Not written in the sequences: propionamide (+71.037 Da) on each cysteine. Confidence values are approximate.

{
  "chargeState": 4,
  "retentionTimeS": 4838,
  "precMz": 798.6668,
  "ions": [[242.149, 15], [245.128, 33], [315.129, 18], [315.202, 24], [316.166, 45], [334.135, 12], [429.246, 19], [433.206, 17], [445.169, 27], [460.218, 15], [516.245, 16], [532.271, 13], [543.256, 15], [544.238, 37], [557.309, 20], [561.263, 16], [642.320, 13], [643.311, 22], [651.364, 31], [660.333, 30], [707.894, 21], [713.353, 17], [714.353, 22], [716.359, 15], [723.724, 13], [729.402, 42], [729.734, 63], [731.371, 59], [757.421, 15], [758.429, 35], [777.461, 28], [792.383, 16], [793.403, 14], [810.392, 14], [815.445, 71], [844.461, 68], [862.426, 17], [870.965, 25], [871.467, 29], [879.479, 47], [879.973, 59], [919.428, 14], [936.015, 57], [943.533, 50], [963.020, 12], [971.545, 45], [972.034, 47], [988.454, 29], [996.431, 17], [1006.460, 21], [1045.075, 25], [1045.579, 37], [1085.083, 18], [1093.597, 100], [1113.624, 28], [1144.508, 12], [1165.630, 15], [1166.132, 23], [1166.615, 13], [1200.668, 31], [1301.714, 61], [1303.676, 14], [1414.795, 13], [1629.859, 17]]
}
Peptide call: QGEFVVAMGSPFALQNTITSGIVSSAQRPAK - 0.99
Formula: C140H227N39O44S
Calculated monoisotopic mass: 3190.6445 Da
Matched intensity: 86%
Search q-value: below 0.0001
Protein match: Serine protease HTRA2, mitochondrial (HTRA2, A0JNK3)
Location: 253-283
Observed mass: 3190.638 Da
Order not fixed by the main ion series: Q1-E3, F4-V5, G21-I22, S25-R28, P29-K31
Assigned peaks:
  242.15 int LQ
  245.13 int PF
  315.13 b3
  315.20 y3
  316.17 int PFA
  429.25 int PFAL
  433.21 int GEFV
  445.17 b4-NH3
  543.26 b5-H2O
  544.24 b5-NH3
  557.31 int PFALQ
  561.26 b5
  642.32 b6-H2O
  643.31 b6-NH3
  651.36 y13²⁺
  660.33 b6
  707.89 y14²⁺
  713.35 b7-H2O
  714.35 b7-NH3
  729.40 y21³⁺
  729.73 y21³⁺ 13C
  731.37 b7
  757.42 y7
  758.43 y15²⁺
  815.45 y16²⁺
  844.46 y8
  862.43 b8
  870.97 y17-NH3²⁺
  871.47 y17-NH3²⁺ 13C
  879.48 y17²⁺
  879.97 y17²⁺ 13C
  919.43 b9
  936.02 y18²⁺
  943.53 y9
  963.02 y19-NH3²⁺
  971.55 y19²⁺
  988.45 b10-H2O
  1006.46 b10
  1045.08 y20²⁺
  1045.58 y20²⁺ 13C
  1085.08 y21-NH3²⁺
  1093.60 y21²⁺
  1113.62 y11
  1165.63 y23²⁺
  1166.13 y23²⁺ 13C
  1200.67 y12
  1301.71 y13
  1414.80 y14
  1629.86 y16

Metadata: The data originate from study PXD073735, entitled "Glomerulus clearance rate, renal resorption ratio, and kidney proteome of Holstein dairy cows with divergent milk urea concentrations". The sample derives from Bos taurus. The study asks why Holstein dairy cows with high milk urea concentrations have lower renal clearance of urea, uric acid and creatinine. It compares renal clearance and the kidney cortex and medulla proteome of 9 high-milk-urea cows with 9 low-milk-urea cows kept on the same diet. Recorded for this sample: strain: German Holstein; material: kidney cortex and medulla; medium: total mixed ration, 15% crude protein. For digestion, trypsin was used. Mass spectrometer used: Q Exactive HF.